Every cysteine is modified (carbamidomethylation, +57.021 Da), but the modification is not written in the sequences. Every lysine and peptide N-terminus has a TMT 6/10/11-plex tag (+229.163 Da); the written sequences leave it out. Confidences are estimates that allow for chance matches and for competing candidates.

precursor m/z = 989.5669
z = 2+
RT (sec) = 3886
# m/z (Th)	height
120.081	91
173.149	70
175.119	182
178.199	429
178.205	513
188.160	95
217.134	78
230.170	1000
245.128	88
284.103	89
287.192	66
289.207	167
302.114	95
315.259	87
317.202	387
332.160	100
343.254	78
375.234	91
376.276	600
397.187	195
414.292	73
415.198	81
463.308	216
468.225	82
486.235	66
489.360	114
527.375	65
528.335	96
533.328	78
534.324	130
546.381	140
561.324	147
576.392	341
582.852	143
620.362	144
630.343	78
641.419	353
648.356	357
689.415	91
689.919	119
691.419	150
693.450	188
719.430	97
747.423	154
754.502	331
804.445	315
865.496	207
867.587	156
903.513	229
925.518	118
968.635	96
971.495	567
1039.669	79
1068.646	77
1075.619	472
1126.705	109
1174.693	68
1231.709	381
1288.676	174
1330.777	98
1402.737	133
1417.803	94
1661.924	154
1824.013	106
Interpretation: SPFSVGVSPSLDLSK (99%)
Elemental formula: C84[13C]8H150N18[15N]2O27
Calculated mass: 1977.1188 Da
Precursor error: +0.2 ppm
Protein: Filamin-A (Flna, Q8BTM8)
Organism: Mus musculus
Measured neutral mass: 1977.119 Da
Order not fixed by the main ion series: P2-F3, S8-L11
Peak identities:
mz,ion
120.081,imm(F)
230.170,cleaved tag
289.207,a1
317.202,b1
332.160,internal-PFS
376.276,y1
463.308,y2
533.328,a3
561.324,b3
576.392,y3
620.362,a4
630.343,b4-H2O
648.356,b4
691.419,y4
719.430,a5
747.423,b5
804.445,b6
903.513,b7
1075.619,y8
1174.693,y9
1231.709,y10
1330.777,y11
1402.737,b12
1417.803,y12
1661.924,y14

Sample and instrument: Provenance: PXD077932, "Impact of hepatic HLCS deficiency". Species of origin: Mus musculus. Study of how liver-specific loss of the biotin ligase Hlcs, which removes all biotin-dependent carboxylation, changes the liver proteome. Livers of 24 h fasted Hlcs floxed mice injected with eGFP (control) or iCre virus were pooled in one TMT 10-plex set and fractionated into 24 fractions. The sample: run type: fraction series; material: liver; genotype: Hlcs floxed; time: 24 h fasted; tmt mix: eGFP-injected control and iCre-injected Hlcs liver knockout; fraction: 11. The protein sample was treated with trypsin for digestion. Run on Orbitrap Fusion Lumos, fragmented with HCD.